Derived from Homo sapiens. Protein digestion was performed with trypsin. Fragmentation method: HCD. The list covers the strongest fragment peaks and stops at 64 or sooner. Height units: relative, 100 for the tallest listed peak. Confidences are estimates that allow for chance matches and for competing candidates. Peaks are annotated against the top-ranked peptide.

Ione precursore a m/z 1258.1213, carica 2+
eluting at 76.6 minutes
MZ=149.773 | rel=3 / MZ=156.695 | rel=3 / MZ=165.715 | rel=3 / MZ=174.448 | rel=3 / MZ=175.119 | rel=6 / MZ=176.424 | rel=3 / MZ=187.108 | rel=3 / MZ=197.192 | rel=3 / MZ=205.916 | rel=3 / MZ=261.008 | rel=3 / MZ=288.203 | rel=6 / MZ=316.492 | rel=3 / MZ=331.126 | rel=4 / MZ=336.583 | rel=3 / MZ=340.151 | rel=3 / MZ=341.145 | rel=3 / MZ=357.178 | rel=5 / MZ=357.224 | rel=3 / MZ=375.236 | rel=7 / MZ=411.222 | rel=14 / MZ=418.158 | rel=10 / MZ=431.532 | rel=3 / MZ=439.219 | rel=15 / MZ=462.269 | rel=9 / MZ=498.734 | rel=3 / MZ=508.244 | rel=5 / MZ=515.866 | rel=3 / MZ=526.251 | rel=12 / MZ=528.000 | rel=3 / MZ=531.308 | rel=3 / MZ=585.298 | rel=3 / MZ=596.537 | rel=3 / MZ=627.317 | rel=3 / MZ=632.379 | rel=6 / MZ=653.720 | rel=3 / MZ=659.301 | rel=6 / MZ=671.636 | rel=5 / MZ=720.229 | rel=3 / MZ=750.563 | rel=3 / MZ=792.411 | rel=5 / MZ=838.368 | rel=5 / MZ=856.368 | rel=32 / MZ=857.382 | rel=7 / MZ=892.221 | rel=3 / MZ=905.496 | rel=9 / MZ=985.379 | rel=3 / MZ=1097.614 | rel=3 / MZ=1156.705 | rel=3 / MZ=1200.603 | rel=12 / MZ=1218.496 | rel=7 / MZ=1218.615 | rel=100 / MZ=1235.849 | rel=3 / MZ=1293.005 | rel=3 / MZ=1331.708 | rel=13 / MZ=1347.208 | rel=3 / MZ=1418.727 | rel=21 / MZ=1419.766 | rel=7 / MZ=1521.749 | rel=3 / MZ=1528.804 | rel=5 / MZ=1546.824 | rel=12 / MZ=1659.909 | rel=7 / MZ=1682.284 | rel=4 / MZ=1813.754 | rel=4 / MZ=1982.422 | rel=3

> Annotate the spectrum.
175.119 (y_1), 187.108 (internal-VS), 288.203 (y_2), 331.126 (internal-SNE), 340.151 (b_3), 357.178 (internal-NEL), 357.224 (y_3-H2O), 375.236 (y_3), 411.222 (a_4), 418.158 (internal-SSNE), 439.219 (b_4), 462.269 (y_4), 508.244 (b_5-H2O), 526.251 (b_5), 632.379 (y_6), 792.411 (y_7), 838.368 (b_8-H2O), 856.368 (b_8), 905.496 (y_8), 1200.603 (y_11-H2O), 1218.615 (y_11), 1331.708 (y_12), 1418.727 (y_13)

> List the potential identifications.
(pyro)-QLDVSSNELQSLPSELC(cam)GLSSLR - 0.99

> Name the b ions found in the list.
b3, b4, b5 and b8.

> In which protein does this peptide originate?
Leucine-rich repeat and calponin homology domain-containing protein 4 (LRCH4, O75427), residues 163 to 185.

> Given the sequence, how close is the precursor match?
The calculated m/z equals 1258.1209; accordingly, the error equals +0.3 ppm.

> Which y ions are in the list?
y1, y2, y3, y4, y6, y7, y8, y11, y12 and y13.